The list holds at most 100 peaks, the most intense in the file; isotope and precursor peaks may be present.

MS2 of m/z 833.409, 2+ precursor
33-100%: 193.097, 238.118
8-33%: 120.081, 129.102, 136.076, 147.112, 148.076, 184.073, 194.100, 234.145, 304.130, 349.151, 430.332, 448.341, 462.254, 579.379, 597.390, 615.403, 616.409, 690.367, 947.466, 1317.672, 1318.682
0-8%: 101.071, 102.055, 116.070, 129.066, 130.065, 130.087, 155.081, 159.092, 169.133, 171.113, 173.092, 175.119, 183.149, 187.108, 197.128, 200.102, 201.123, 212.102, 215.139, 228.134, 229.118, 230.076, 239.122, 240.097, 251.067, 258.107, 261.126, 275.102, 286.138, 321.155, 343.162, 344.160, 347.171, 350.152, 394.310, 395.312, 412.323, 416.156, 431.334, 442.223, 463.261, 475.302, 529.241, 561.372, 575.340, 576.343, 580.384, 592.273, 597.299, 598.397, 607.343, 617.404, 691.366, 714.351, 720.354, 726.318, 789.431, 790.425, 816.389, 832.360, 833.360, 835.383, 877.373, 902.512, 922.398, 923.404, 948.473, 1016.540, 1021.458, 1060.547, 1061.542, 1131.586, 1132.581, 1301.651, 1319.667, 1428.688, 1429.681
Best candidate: [+57.0215]-YQWDNLVDLLDSK, 0.75; else other, 0.25
Explained peaks:
* 101.071 = imm(Q)
* 129.102 = y1-H2O+
* 130.087 = y1-NH3+
* 136.076 = imm(Y)
* 147.112 = y1+
* 159.092 = imm(W)
* 193.097 = a1+
* 194.100 = a1+ isotope
* 234.145 = y2+
* 321.155 = a2+
* 343.162 = int(DNL)
* 349.151 = b2+
* 350.152 = b2+ isotope
* 416.156 = int(WDN)
* 462.254 = y4+
* 463.261 = y4+ isotope
* 529.241 = int(WDNL)
* 575.340 = y5+
* 576.343 = y5+ isotope
* 690.367 = y6+
* 691.366 = y6+ isotope
* 714.351 = y12-H2O++
* 789.431 = y7+
* 877.373 = b6+
* 902.512 = y8+
* 1016.540 = y9+
* 1131.586 = y10+
* 1132.581 = y10+ isotope
* 1317.672 = y11+
* 1318.682 = y11+ isotope
* 1428.688 = y12-NH3+
* 1429.681 = y12-NH3+ isotope

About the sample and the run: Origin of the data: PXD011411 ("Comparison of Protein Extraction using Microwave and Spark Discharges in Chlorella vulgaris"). The sample was taken from Chlorella vulgaris. The study compares protein extraction from the green alga Chlorella vulgaris by classical microwave treatment and by a self-developed spark discharge (plasma), and looks at protein modifications to judge which method is gentler. Proteins were recovered from the supernatant and the pellet, processed either directly after treatment or after 2 h incubation on ice. The sample was digested using trypsin. Setup: Q Exactive, HCD.